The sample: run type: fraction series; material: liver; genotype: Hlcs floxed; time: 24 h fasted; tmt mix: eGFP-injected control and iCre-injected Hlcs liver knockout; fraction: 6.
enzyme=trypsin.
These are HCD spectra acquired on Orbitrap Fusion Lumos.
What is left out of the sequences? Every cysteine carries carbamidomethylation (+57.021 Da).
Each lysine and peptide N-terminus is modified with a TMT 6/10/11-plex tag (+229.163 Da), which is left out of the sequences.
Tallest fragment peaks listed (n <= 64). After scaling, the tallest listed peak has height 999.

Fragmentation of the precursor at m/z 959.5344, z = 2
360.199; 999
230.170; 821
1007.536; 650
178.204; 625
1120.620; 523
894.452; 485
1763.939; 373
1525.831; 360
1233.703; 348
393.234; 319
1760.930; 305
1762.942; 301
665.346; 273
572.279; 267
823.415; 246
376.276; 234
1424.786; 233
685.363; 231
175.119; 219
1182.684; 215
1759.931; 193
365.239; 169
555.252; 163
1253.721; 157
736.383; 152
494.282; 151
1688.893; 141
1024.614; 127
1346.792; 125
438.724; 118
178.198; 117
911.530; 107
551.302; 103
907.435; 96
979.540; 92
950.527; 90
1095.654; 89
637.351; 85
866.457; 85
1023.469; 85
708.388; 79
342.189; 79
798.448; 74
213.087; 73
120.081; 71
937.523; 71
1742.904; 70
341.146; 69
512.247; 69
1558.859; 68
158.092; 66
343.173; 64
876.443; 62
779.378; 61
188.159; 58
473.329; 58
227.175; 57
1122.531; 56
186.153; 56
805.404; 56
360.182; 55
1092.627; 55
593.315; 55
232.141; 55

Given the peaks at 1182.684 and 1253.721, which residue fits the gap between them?
A residue mass of 71.037, that of alanine (A), matches the observed gap of 71.037.

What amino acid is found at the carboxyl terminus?
Arginine, i.e. R.

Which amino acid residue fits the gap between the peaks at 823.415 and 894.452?
The gap equals 71.037 and corresponds to alanine (A), which has a residue mass of 71.037.

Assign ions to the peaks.
175.119 = y(1) +R, 232.141 = y(2) +G, 360.199 = y(3) +Q, 572.279 = y(5) +PD, 685.363 = y(6) +L, 798.448 = y(7) +I, 911.530 = y(8) +L, 1024.614 = y(9) +L, 1095.654 = y(10) +A, 1182.684 = y(11) +S, 1253.721 = y(12) +A, 1424.786 = y(14) +GN, 1525.831 = y(15) +T, 393.234 = b(1) +Y, 494.282 = b(2) +T, 551.302 = b(3) +G, 665.346 = b(4) +N, 736.383 = b(5) +A, 823.415 = b(6) +S, 894.452 = b(7) +A, 1007.536 = b(8) +L, 1120.620 = b(9) +L, 1233.703 = b(10) +I, 1346.792 = b(11) +L, 1558.859 = b(13) +PD, 158.092 = y(1)-NH3, 342.189 = y(3)-H2O, 343.173 = y(3)-NH3, 555.252 = y(5)-NH3, 805.404 = b(6)-H2O, 876.443 = b(7)-H2O, 365.239 = a(1), 637.351 = a(4), 708.388 = a(5), 866.457 = a(7), 979.540 = a(8), 1092.627 = a(9), 950.527 = precursor-H2O++, 213.087 = internal PD, 227.175 = internal LL, 341.146 = internal PDQ, 230.170 = cleaved tag

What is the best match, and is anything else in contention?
{"YTGNASALLILPDQGR": "high, 99%"}

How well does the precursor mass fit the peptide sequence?
Theoretical m/z = 959.5334, thus error = +1.0 ppm.

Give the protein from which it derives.
Serine protease inhibitor A3K (Serpina3k, P07759), residues 267 to 282.

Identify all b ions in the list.
b1, b2, b3, b4, b5, b6, b7, b8, b9, b10, b11 and b13.

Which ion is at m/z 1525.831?
For m/z 1525.831, the assignment is y(15): the last 15 residues (TGNASALLILPDQGR), charge 1+.